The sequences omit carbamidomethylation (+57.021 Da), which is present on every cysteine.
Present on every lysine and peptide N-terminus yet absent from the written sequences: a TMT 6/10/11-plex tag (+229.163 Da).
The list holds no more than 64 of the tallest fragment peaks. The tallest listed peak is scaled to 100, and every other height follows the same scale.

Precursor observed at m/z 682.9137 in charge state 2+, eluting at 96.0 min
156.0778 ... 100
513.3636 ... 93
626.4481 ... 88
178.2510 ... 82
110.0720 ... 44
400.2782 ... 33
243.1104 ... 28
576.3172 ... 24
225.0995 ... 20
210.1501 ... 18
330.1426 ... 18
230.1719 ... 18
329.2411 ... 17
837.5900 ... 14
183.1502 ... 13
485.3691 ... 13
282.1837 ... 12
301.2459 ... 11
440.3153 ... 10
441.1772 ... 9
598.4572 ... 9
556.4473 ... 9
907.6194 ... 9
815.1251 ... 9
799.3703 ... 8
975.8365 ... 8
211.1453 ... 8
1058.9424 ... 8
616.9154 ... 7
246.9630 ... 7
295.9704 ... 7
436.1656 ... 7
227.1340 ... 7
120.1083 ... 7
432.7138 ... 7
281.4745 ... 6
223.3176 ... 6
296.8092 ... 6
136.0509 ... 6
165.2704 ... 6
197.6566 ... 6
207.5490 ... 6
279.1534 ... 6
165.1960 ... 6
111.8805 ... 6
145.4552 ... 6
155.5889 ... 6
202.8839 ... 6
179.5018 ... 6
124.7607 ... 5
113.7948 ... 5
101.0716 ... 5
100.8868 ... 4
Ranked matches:
#1 VALIPIAQSSH (99%)
Error: +7.5 ppm
Share of listed intensity explained: 62%
Bonds covered: 8 of 10
Protein: SAF domain protein (Dhaf_3274, B8G2E2)
Protein positions: 50-60
Precursor neutral mass: 1363.813 Da
Cleavage: one end was not made by the enzyme
Annotated peaks:
- immonium Q, 101.0716
- immonium H, 110.0720
- y1, 156.0778
- internal-IP-CO, 183.1502
- internal-IP, 211.1453
- y2-H2O, 225.0995
- tag ion, 230.1719
- y2, 243.1104
- internal-PIA, 282.1837
- a1, 301.2459
- b1, 329.2411
- y3, 330.1426
- b2, 400.2782
- y4-NH3, 441.1772
- a3, 485.3691
- b3, 513.3636
- a4, 598.4572
- b4, 626.4481
- b7, 907.6194

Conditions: Sample source (organism): Desulfitobacterium hafniense DCB-2. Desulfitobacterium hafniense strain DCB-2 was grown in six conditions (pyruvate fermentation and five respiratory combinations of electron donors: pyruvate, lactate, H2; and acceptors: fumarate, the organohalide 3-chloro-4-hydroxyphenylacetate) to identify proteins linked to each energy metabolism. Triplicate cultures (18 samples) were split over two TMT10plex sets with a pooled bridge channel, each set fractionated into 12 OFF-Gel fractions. Conditions of this sample: strain: DCB-2; material: cells; extract: OFF-Gel peptide fraction; fraction: 10. Protease for the digest: trypsin. Precursors were fragmented using HCD; instrument: Orbitrap Fusion Lumos.